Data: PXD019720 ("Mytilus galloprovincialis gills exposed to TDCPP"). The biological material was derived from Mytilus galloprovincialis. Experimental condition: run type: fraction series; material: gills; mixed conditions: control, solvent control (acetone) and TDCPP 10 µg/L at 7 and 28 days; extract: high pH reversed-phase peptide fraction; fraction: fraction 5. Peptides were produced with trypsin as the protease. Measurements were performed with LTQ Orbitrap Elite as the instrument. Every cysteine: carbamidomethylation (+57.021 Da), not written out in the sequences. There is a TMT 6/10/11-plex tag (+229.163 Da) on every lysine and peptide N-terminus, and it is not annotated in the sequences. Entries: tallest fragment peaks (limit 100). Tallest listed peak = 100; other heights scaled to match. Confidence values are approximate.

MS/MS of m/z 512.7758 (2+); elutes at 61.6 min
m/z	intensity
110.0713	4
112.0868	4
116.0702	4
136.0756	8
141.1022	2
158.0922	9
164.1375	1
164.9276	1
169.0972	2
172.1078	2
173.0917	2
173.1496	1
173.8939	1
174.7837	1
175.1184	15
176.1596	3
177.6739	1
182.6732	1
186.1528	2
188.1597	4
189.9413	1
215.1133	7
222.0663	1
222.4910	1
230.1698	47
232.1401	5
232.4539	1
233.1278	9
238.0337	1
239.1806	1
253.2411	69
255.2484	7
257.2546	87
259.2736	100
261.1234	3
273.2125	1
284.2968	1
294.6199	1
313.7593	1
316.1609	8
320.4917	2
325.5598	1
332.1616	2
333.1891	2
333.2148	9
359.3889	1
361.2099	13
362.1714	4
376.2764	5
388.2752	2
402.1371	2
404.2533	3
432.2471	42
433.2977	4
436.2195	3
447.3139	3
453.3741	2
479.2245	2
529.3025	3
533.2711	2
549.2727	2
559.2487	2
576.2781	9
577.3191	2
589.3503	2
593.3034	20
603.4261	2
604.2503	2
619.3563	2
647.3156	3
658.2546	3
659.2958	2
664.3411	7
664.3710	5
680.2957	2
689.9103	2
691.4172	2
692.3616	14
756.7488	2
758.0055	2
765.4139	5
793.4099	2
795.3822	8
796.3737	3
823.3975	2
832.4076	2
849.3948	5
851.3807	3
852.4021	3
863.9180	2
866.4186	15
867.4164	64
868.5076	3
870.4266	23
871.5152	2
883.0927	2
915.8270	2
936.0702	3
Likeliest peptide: MAPYTGR
Assignment confidence: 99%
Intensity explained: 32%; From protein: Actinin alpha (MGAL_10B074205, A0A8B6H3U1); Protein positions: 673-679; Organism: Mytilus galloprovincialis; Neutral mass: 1023.537 Da; Residues whose order the peaks leave open: none
Fragment ions: immonium R-NH3 at 112.09, immonium Y at 136.08, y1-NH3 at 158.09, y1 at 175.12, y2-NH3 at 215.11, tag ion at 230.17, y2 at 232.14, y3-NH3 at 316.16, APY internal at 332.16, y3 at 333.19, a1 at 333.21, b1 at 361.21, PYT internal at 362.17, a2 at 404.25, b2 at 432.25, y4-NH3 at 479.22, b3 at 529.30, y5-NH3 at 576.28, y5 at 593.30, y6-NH3 at 647.32, y6 at 664.34, a4 at 664.37, b4 at 692.36, a5 at 765.41, b5 at 793.41